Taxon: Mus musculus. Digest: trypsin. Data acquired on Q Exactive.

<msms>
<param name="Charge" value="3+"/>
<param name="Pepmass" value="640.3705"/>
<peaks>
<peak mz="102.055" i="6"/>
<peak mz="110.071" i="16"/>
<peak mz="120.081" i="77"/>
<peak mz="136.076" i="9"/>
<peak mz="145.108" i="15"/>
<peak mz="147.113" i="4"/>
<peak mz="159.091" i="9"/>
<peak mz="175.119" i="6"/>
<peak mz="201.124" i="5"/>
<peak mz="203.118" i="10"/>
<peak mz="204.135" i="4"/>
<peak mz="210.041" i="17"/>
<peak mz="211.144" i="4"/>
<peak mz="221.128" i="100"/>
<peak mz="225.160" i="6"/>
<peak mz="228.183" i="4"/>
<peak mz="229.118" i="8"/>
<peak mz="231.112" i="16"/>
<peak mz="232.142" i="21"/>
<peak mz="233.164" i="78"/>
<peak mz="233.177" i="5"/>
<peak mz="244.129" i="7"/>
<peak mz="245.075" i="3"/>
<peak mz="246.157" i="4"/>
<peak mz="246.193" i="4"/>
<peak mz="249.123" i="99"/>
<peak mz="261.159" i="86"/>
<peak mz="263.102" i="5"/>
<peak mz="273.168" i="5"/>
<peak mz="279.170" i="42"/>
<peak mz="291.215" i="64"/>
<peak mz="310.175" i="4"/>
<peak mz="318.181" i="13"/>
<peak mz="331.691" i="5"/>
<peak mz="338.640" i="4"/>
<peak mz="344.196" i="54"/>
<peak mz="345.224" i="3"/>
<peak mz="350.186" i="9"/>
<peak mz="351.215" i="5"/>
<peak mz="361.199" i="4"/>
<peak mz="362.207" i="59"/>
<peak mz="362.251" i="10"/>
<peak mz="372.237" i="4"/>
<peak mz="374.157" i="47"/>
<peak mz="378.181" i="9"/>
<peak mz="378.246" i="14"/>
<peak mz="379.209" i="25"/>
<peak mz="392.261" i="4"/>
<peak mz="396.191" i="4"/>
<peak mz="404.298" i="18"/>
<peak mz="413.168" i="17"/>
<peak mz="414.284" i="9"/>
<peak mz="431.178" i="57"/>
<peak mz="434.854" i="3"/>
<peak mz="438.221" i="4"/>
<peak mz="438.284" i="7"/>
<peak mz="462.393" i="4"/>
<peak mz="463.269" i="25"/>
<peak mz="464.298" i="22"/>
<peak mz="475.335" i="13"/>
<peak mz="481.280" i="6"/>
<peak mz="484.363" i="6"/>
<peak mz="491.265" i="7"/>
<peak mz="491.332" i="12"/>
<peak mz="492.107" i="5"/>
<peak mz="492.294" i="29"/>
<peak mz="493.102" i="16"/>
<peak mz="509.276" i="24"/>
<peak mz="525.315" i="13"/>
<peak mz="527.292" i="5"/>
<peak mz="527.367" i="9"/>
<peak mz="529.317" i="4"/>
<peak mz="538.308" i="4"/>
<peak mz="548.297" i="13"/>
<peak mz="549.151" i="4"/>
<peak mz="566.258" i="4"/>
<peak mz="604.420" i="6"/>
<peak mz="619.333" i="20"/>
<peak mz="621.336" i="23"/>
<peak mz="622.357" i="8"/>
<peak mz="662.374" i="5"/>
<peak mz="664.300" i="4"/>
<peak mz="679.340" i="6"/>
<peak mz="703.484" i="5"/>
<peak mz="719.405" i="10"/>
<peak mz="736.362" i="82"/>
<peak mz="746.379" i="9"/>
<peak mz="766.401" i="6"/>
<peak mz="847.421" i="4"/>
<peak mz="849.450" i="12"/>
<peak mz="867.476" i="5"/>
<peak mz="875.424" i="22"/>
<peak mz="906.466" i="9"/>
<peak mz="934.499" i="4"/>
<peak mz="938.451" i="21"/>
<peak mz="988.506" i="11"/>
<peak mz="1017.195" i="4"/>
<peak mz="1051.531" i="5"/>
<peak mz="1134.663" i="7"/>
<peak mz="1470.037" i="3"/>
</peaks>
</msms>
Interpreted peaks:
291.215	y(1)
378.246	y(2)
491.332	y(3)
604.420	y(4)
703.484	y(5)
345.224	b(2)
746.379	b(6)
875.424	b(7)
988.506	b(8)
102.055	immonium E
145.108	tag ion
Plausible peptides:
* [iTRAQ4plex]-LSTANDEIVEVLLSK[iTRAQ4plex], probability 90%
Mods: an iTRAQ 4-plex tag on the N-terminus and an iTRAQ 4-plex tag on K15
Elemental formula: C79[13C]6H147N19[15N]2O28
Bonds covered: 9 of 14
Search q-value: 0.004
Protein: Regulator of MON1-CCZ1 complex (Rmc1, Q8VC42)
Location: 558-572
Precursor neutral mass: 1918.090 Da
Order taken from the database: L1-S2, T3-D6, V9-E10